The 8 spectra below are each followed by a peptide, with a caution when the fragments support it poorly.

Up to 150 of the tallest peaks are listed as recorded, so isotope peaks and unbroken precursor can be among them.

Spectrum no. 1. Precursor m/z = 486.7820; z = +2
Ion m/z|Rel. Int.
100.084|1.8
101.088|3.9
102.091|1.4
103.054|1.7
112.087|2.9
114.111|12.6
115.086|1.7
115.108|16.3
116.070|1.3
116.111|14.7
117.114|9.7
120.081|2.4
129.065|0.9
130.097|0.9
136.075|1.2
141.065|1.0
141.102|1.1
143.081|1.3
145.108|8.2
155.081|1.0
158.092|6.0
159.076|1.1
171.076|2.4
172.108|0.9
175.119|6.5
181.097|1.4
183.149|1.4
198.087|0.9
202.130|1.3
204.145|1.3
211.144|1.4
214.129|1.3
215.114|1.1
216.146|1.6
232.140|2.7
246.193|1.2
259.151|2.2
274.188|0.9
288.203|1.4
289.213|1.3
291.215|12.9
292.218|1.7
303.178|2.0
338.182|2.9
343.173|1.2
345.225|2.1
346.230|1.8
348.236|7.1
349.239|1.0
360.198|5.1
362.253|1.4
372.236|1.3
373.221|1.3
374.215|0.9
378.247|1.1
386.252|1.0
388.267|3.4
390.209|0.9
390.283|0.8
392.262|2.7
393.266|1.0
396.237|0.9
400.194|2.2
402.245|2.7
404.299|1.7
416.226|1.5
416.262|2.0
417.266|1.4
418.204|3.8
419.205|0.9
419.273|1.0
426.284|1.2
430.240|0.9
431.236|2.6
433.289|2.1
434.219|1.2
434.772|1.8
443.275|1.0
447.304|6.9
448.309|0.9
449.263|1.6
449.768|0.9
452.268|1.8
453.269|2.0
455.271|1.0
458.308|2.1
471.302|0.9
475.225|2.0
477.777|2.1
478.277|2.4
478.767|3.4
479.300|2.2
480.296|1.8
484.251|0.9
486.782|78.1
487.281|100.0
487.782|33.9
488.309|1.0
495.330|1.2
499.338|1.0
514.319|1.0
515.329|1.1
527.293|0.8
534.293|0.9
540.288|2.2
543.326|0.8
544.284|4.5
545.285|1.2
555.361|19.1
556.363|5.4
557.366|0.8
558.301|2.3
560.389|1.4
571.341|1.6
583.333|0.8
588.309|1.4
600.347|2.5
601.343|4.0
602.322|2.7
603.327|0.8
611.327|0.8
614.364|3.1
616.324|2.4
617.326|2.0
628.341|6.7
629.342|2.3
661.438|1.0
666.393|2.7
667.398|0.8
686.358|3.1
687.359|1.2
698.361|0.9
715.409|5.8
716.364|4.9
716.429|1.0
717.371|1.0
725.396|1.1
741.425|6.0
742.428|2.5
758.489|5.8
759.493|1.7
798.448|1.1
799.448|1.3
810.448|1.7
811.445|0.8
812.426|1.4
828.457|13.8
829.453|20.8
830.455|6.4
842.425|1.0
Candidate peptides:
* (+144.10)-SE(+57.02)PLIGR (prob. 70%)
Explained peaks:
R-NH3 immonium 112.087
reporter 114.111
reporter 115.108
reporter 116.111
reporter 117.114
whole tag 145.108
y1-NH3 158.092
y1 175.119
a1 204.145
y2-H2O 214.129
y2-NH3 215.114
b1 232.140
y3 345.225
a2 390.209
b2-H2O 400.194
b2 418.204
b2 13C 419.205
y4 458.308
parent-H2O^2+ 477.777
parent-H2O^2+ 13C 478.277
parent^2+ 486.782
y5 555.361
y5 13C 556.363
y5 13C2 557.366
a4 600.347
b4 628.341
b4 13C 629.342
b5 741.425
b5 13C 742.428
b6 798.448

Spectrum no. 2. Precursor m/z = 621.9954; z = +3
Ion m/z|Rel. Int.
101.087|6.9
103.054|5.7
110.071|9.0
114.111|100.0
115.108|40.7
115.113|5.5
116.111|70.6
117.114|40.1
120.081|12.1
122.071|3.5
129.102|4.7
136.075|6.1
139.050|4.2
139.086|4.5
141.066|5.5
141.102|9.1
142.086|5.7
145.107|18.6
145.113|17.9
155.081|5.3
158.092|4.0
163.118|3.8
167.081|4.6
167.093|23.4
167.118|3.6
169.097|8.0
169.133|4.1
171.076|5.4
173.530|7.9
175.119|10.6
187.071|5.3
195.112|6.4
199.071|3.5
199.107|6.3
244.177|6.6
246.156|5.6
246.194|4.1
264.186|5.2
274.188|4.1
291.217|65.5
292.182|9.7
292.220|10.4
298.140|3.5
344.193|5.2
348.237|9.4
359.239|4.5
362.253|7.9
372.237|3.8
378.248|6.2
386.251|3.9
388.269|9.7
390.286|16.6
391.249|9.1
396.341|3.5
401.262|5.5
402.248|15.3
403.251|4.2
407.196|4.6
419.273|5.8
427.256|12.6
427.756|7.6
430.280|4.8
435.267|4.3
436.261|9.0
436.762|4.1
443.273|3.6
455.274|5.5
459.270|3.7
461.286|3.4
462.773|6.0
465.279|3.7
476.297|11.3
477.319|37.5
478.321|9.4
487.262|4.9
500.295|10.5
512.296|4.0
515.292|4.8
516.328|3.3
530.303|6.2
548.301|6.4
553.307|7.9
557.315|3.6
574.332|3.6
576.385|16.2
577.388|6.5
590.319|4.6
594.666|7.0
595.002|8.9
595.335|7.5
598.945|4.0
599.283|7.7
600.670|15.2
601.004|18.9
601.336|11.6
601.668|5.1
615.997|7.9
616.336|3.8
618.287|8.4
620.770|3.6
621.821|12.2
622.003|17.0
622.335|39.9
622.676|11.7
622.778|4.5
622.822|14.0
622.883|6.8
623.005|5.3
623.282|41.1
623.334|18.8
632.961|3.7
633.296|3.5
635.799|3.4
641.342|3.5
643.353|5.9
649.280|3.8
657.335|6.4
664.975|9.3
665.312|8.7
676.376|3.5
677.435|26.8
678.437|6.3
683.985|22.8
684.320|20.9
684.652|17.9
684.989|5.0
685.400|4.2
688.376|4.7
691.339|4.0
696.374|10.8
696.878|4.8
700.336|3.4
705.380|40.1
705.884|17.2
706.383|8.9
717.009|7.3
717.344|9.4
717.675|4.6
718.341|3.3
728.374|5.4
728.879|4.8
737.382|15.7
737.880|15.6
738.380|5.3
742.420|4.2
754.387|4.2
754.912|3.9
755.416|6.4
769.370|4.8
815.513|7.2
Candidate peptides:
* (+144.10)-FVPAEM(+15.99)GTH(+57.02)TVSVK(+144.10) (prob. 80%)
* (+144.10)-FVP(+15.99)AEMGTH(+57.02)TVSVK(+144.10) (prob. 10%)
Taxon: Homo sapiens
Explained peaks (top candidate):
H immonium 110.071
reporter 114.111
reporter 115.108
reporter 115.113
reporter 116.111
reporter 117.114
F immonium 120.081
a1 264.186
y1-NH3 274.188
y1 291.217
b1 292.182
y1 13C 292.220
int. PAE 298.140
y2 390.286
b2 391.249
y6-H2O^2+ 427.256
y6-H2O^2+ 13C 427.756
y6^2+ 436.261
y6^2+ 13C 436.762
y3 477.319
y3 13C 478.321
y8^2+ 515.292
y4 576.385
y4 13C 577.388
parent-CH4SO^3+ 600.670
parent-CH4SO^3+ 13C 601.004
parent-CH4SO^3+ 13C2 601.336
parent-CH4SO^3+ 13C3 601.668
parent-H2O^3+ 615.997
parent-H2O^3+ 13C 616.336
parent^3+ 622.003
y5 677.435
y5 13C 678.437
b5 688.376
y12-CH4SO^2+ 705.380
y12-CH4SO^2+ 13C 705.884
y12-CH4SO^2+ 13C2 706.383
y12-H2O^2+ 728.374
y12-H2O^2+ 13C 728.879
y12^2+ 737.382
y12^2+ 13C 737.880
y12^2+ 13C2 738.380

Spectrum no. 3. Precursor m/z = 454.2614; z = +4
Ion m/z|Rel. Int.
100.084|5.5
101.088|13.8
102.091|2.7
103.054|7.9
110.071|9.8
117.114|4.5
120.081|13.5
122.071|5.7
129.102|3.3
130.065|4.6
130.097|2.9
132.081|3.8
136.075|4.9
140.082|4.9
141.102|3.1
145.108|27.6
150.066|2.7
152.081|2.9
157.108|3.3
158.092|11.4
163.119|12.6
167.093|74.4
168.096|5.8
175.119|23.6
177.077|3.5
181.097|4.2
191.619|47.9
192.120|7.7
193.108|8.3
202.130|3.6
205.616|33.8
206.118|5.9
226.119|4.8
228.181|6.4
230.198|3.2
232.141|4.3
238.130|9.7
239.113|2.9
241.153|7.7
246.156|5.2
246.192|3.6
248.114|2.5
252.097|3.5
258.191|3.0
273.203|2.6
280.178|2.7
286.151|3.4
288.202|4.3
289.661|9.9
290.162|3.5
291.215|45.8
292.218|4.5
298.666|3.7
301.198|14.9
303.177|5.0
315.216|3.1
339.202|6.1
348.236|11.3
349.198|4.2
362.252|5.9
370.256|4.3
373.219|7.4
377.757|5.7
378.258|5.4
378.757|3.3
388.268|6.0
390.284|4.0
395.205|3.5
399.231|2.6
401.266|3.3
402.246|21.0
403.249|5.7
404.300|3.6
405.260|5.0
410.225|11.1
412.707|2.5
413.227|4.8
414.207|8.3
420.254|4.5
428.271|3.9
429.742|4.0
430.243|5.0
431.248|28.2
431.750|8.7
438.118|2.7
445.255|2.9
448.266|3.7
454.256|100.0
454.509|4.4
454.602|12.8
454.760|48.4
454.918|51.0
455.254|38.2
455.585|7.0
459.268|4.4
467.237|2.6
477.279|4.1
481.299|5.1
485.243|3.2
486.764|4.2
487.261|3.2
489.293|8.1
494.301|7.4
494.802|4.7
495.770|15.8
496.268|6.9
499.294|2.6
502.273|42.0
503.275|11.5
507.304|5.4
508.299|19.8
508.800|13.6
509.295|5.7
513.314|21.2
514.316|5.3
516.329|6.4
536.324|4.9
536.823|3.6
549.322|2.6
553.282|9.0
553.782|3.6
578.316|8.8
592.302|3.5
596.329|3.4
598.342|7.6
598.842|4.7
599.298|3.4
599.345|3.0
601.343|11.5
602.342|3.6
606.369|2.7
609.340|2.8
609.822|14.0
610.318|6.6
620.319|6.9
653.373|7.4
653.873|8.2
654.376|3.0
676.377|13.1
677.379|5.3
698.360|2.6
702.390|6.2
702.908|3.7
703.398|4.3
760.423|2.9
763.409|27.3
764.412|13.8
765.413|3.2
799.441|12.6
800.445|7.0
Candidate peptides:
* (+144.10)-AH(+57.02)VSFK(+144.10)PTVAQQR (prob. 75%)
Explained peaks:
H immonium 110.071
reporter 117.114
F immonium 120.081
whole tag 145.108
y1-H2O 157.108
y1-NH3 158.092
y1 175.119
b2^2+ 205.616
b2^2+ 13C 206.118
y2-NH3 286.151
b4-H2O^2+ 289.661
b4-H2O^2+ 13C 290.162
b4^2+ 298.666
y2 303.177
b6^3+ 339.202
b2 410.225
y3-H2O 413.227
y3-NH3 414.207
a3 481.299
y4-NH3 485.243
int. SFK(+144.10)-H2O 489.293
b6-H2O^2+ 499.294
y4 502.273
y4 13C 503.275
int. SFK(+144.10) 507.304
b6^2+ 508.299
b6^2+ 13C 508.800
y8^2+ 536.324
y8^2+ 13C 536.823
b4-H2O 578.316
b4 596.329
b8-H2O^2+ 598.342
b8-H2O^2+ 13C 598.842
b8-H2O^2+ 13C2 599.345
y5 601.343
y5 13C 602.342
int. VSFK(+144.10) 606.369
y10^2+ 653.373
y10^2+ 13C 653.873
y10^2+ 13C2 654.376
y6 702.390
y11^2+ 702.908
y6 13C 703.398
y7 799.441
y7 13C 800.445

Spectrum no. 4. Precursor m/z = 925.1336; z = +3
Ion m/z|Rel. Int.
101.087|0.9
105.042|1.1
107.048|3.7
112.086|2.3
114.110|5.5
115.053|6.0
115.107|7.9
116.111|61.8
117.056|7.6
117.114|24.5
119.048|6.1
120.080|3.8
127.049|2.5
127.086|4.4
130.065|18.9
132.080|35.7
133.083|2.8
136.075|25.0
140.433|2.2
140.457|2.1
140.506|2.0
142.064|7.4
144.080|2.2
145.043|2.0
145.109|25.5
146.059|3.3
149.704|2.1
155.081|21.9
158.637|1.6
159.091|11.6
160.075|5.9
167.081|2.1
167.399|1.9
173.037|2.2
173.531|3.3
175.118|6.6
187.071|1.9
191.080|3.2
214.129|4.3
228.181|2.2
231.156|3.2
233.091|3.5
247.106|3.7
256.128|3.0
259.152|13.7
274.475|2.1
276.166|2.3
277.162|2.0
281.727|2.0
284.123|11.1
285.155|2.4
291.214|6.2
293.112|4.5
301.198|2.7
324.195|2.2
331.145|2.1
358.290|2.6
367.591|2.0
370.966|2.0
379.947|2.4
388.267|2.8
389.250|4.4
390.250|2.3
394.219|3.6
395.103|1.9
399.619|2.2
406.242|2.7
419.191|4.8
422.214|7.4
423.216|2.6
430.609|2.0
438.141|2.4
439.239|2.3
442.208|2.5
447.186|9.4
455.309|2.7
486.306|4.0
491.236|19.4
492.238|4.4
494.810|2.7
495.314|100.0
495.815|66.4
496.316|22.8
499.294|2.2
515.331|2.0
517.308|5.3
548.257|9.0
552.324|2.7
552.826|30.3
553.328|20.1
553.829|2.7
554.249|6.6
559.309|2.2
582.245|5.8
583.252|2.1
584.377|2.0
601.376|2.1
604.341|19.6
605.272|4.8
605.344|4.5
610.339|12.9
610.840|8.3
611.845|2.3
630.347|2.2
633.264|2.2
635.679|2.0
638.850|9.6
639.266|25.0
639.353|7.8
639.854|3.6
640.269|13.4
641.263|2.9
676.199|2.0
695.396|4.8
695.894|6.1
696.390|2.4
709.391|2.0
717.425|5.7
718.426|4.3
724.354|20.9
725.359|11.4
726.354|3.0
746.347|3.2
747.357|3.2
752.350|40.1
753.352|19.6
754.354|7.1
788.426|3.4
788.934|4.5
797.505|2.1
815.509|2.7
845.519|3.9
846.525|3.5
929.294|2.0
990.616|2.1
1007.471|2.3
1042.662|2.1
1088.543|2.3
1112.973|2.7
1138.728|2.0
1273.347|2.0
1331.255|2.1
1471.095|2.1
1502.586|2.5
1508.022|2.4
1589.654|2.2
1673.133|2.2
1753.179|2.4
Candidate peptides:
* (+144.10)-NYC(+57.02)GLPGEYWLGN(+0.98)DK(+144.10)ISQLTR (prob. 98%)
Precursor mass error: +0.2 ppm
Bonds covered: 17 of 20
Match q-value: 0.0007
Taxon: Homo sapiens
Explained peaks:
R-NH3 immonium 112.086
reporter 114.110
reporter 115.107
reporter 116.111
reporter 117.114
int. PG-CO 127.086
Y immonium 136.075
whole tag 145.109
int. PG 155.081
W immonium 159.091
y1 175.118
int. GE 187.071
a1 231.156
b1 259.152
y2 276.166
int. PGE 284.123
int. EY 293.112
int. C(+57.02)GL 331.145
y3 389.250
y3 13C 390.250
a2 394.219
b2 422.214
b2 13C 423.216
int. PGEY 447.186
y7-H2O^2+ 486.306
y7^2+ 495.314
y7^2+ 13C 495.815
y7^2+ 13C2 496.316
y4-H2O 499.294
y4 517.308
y8^2+ 552.826
y8^2+ 13C 553.328
y8^2+ 13C2 553.829
a3 554.249
b3 582.245
b3 13C 583.252
int. K(+144.10)ISQ 601.376
y5 604.341
y5 13C 605.344
y9^2+ 610.339
y9^2+ 13C 610.840
int. PGEYW 633.264
y10^2+ 638.850
b4 639.266
y10^2+ 13C 639.353
y10^2+ 13C2 639.854
b4 13C 640.269
y11^2+ 695.396
y11^2+ 13C 695.894
y11^2+ 13C2 696.390
y6 717.425
y6 13C 718.426
a5 724.354
a5 13C 725.359
int. PGEYWL 746.347
int. PGEYWL 13C 747.357
b5 752.350
b5 13C 753.352
b5 13C2 754.354
y12^2+ 788.426
y12^2+ 13C 788.934

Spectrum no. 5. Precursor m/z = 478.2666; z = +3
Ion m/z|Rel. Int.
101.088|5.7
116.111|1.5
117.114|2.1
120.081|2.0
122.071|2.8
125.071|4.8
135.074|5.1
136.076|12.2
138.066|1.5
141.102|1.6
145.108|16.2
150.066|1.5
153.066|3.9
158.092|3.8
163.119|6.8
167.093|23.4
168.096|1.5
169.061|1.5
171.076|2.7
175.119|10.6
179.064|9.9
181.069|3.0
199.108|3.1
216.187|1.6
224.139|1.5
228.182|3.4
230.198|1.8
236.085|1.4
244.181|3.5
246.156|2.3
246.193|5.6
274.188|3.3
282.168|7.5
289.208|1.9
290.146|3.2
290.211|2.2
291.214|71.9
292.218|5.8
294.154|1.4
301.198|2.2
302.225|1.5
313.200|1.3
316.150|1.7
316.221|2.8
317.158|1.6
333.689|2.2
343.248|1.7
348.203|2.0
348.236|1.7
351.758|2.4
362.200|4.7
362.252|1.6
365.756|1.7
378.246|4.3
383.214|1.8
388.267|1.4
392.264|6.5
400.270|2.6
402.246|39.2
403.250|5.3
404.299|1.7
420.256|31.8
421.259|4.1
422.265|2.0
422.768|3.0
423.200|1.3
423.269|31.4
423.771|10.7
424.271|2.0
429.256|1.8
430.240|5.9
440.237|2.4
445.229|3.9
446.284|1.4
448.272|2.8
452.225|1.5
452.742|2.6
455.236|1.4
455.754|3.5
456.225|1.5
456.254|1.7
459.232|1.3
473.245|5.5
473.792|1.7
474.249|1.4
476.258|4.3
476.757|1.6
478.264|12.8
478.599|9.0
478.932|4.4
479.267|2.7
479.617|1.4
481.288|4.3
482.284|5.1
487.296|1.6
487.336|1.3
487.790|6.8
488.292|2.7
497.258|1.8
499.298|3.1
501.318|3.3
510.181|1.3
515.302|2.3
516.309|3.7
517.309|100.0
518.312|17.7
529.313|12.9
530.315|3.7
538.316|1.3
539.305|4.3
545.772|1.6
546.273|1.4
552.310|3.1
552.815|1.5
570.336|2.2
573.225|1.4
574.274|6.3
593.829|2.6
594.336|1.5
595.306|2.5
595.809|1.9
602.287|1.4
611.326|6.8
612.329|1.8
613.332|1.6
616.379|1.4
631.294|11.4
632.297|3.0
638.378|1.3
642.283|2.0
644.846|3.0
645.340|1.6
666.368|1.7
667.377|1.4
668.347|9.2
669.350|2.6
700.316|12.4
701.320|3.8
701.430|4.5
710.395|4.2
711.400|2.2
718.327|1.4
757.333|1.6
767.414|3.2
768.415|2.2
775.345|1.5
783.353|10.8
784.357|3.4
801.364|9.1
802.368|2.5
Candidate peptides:
* (+144.10)-VVGEHVEVH(+57.02)AR (prob. 15%)
* (+144.10)-VVGEH(+57.02)VEVHAR (prob. 10%)
* (+144.10)-VVGEHVE(+57.02)VHAR (prob. 10%)
Explained peaks (top candidate):
reporter 116.111
reporter 117.114
whole tag 145.108
y1-NH3 158.092
y1 175.119
b1 244.181
y2 246.156
b5^2+ 333.689
b2 343.248
b3 400.270
y3 440.237
y7^2+ 452.742
parent^3+ 478.264
parent^3+ 13C 478.599
parent^3+ 13C2 478.932
parent^3+ 13C3 479.267
a4 501.318
b4 529.313
b4 13C 530.315
y4 539.305
y9^2+ 545.772
y9^2+ 13C 546.273
y10^2+ 595.306
y10^2+ 13C 595.809
a5 638.378
b5 666.368
b5 13C 667.377
y5 668.347
y5 13C 669.350
y6 767.414
y6 13C 768.415

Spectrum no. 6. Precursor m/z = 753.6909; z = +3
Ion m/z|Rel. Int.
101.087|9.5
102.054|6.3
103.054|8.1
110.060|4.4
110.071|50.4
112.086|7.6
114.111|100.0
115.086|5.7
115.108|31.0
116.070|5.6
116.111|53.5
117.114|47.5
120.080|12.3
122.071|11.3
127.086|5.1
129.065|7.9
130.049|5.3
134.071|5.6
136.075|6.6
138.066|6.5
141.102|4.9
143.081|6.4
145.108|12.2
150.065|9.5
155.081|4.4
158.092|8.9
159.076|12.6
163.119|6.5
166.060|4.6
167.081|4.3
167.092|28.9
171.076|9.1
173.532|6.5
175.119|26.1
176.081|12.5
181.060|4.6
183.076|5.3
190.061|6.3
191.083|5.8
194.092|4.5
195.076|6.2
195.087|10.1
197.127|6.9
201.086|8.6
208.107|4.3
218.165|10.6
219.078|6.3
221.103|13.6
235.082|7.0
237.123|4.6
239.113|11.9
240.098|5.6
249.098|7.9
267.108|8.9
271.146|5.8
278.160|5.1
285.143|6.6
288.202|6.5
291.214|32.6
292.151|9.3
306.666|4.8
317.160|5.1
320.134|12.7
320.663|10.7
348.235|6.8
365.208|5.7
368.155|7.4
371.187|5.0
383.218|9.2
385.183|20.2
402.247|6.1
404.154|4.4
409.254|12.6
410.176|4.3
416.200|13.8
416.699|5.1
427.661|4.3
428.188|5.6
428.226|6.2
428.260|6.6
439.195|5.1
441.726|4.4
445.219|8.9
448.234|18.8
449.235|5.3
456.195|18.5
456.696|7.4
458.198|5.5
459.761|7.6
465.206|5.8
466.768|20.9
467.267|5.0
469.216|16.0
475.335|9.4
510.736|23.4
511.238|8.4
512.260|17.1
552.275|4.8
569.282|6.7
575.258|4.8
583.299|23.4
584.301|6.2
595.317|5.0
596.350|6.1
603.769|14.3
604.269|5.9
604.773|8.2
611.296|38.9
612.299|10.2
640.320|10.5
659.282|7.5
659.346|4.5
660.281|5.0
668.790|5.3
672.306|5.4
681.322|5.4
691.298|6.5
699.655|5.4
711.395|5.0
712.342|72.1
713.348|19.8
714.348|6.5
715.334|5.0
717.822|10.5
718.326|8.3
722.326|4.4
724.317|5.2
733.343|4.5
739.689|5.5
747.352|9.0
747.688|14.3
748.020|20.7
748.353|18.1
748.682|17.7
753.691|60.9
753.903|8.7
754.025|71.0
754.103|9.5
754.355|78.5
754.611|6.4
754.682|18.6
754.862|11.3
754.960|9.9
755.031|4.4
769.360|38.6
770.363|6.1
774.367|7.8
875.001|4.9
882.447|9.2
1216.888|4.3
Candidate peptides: no peptide assigned

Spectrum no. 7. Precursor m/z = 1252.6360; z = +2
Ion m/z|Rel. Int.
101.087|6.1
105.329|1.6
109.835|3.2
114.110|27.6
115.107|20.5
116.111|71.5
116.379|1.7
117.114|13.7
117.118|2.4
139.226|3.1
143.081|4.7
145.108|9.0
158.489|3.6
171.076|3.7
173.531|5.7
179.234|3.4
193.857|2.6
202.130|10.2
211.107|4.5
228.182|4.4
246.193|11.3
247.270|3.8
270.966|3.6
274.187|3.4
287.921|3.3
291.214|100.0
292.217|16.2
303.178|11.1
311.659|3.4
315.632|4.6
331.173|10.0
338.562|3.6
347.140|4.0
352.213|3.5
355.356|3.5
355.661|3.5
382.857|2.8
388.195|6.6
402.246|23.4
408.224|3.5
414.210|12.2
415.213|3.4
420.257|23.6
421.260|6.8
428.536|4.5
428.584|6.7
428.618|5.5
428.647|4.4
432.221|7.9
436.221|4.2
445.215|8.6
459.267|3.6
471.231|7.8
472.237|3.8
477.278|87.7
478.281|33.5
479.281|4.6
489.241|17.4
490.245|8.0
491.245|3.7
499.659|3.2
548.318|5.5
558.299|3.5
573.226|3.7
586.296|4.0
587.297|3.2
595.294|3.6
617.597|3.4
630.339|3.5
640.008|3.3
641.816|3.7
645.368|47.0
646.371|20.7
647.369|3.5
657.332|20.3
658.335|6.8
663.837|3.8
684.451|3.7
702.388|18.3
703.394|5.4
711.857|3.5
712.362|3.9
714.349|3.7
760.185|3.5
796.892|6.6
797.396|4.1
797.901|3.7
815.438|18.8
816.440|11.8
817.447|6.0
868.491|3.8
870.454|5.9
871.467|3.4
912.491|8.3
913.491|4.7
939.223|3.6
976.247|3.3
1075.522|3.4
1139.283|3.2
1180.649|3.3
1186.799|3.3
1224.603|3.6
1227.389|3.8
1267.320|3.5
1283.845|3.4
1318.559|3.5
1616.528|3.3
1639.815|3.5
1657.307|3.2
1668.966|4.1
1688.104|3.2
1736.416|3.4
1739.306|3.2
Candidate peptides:
* (+144.10)-GETGPAGRP(+15.99)GEVGPP(+15.99)GPP(+15.99)GPAGEK(+144.10) (prob. 70%)
Explained peaks:
reporter 114.110
reporter 115.107
reporter 116.111
reporter 117.114
reporter 117.118
int. P(+15.99)G-CO 143.081
whole tag 145.108
int. P(+15.99)G 171.076
b1 202.130
int. PP(+15.99) 211.107
y1-NH3 274.187
y1 291.214
y1 13C 292.217
a2 303.178
b2 331.173
y2-H2O 402.246
b3-H2O 414.210
b3-H2O 13C 415.213
y2 420.257
y2 13C 421.260
b3 432.221
int. PP(+15.99)GPA 436.221
y3-H2O 459.267
b4-H2O 471.231
b4-H2O 13C 472.237
y3 477.278
y3 13C 478.281
y3 13C2 479.281
b4 489.241
b4 13C 490.245
b4 13C2 491.245
y4 548.318
a5 558.299
b5 586.296
b5 13C 587.297
y5 645.368
y5 13C 646.371
y5 13C2 647.369
b6 657.332
b6 13C 658.335
y6 702.388
y6 13C 703.394
b14^2+ 711.857
b14^2+ 13C 712.362
b7 714.349
b16^2+ 796.892
b16^2+ 13C 797.396
b16^2+ 13C2 797.901
y7 815.438
y7 13C 816.440
y7 13C2 817.447
b8 870.454
y8 912.491
y8 13C 913.491

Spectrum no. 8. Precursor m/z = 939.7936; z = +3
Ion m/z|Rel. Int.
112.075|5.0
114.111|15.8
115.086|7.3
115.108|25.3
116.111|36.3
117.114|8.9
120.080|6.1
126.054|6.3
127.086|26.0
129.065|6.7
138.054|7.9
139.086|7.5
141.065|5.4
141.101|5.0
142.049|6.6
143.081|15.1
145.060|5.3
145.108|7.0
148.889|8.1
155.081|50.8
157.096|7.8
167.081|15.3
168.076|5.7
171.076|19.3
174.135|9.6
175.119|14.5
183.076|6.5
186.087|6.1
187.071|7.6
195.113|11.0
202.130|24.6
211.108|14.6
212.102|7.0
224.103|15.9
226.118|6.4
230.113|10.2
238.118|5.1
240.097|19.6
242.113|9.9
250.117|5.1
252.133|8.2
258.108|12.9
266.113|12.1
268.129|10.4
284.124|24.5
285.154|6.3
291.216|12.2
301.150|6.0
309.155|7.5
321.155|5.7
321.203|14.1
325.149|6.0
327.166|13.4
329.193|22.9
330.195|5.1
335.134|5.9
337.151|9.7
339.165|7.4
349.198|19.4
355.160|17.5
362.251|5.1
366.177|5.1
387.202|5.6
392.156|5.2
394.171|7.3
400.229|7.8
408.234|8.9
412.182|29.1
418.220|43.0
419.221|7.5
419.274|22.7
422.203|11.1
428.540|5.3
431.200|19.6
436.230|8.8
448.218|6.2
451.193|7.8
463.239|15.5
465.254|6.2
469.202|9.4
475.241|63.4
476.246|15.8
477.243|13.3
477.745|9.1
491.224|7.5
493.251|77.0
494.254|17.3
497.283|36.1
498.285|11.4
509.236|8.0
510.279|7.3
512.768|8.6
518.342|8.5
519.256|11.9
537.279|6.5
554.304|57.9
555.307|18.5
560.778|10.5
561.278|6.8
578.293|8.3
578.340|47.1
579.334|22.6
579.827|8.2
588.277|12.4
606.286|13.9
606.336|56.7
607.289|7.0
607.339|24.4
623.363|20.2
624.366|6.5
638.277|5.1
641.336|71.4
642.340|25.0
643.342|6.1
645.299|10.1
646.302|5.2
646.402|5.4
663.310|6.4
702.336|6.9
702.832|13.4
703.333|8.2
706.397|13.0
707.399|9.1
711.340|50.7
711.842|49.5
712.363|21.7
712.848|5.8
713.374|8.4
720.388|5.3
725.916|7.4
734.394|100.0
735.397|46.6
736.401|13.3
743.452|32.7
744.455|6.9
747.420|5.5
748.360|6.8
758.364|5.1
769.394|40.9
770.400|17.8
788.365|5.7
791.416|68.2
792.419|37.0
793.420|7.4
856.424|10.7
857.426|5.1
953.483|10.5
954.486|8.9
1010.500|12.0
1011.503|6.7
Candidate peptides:
* (+144.10)-GFSGLQGPP(+15.99)GPPGSPGEQGPSGASGPAGPR (prob. 50%)
* (+144.10)-GFSGLQGPPGPP(+15.99)GSPGEQGPSGASGPAGPR (prob. 20%)
Explained peaks (top candidate):
reporter 114.111
reporter 115.108
reporter 116.111
reporter 117.114
F immonium 120.080
int. GP-CO 127.086
int. GA 129.065
int. P(+15.99)G-CO 143.081
int. SG 145.060
whole tag 145.108
int. GP 155.081
int. P(+15.99)G 171.076
a1 174.135
y1 175.119
int. QG 186.087
int. GE 187.071
int. PP 195.113
b1 202.130
int. PP(+15.99) 211.108
int. PGS-H2O 224.103
int. GPA 226.118
int. EQ-CO 230.113
int. EQ-H2O 240.097
int. PGS 242.113
int. GPP 252.133
int. EQ 258.108
int. PGE-H2O 266.113
int. GPP(+15.99) 268.129
int. PGE 284.124
int. GPPG 309.155
a2 321.203
int. GPP(+15.99)G 325.149
y3 329.193
y3 13C 330.195
int. PPGS 339.165
b2 349.198
y4 400.229
a3 408.234
int. PGEQ 412.182
b3-H2O 418.220
b3-H2O 13C 419.221
int. P(+15.99)GPPG 422.203
b3 436.230
a4 465.254
int. PGEQG 469.202
b4-H2O 475.241
b4-H2O 13C 476.246
y11^2+ 477.243
y11^2+ 13C 477.745
b4 493.251
b4 13C 494.254
y5 497.283
y5 13C 498.285
int. P(+15.99)GPPGS 509.236
int. PP(+15.99)GPPG 519.256
y6-NH3 537.279
y6 554.304
y6 13C 555.307
y13-H2O^2+ 560.778
y13-H2O^2+ 13C 561.278
a5 578.340
b5 606.336
b5 13C 607.339
y7 641.336
y7 13C 642.340
y7 13C2 643.342
y16-H2O^2+ 702.336
y16-NH3^2+ 702.832
y16-NH3^2+ 13C 703.333
a6 706.397
a6 13C 707.399
y16^2+ 711.340
y16^2+ 13C 711.842
b6 734.394
b6 13C 735.397
b6 13C2 736.401
y9 769.394
y9 13C 770.400
b7 791.416
b7 13C 792.419
b7 13C2 793.420
y10 856.424
y10 13C 857.426
y11 953.483
y11 13C 954.486
y12 1010.500
y12 13C 1011.503

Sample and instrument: Organism of origin: Homo sapiens. The study examines the proteomic basis of intracranial aneurysm formation, rupture and subsequent cerebral vasospasm. Pooled brain vessel tissue and serum from three patient subgroups with intracranial aneurysm and a control group without cerebrovascular disorder were compared by iTRAQ labelling, with each run holding all four groups. Sample details: material: brain vessel tissue; groups in itraq mix: control and three intracranial aneurysm subgroups (pooled). The peptides come from proteins digested with trypsin. Spectra were recorded on LTQ Orbitrap using HCD fragmentation.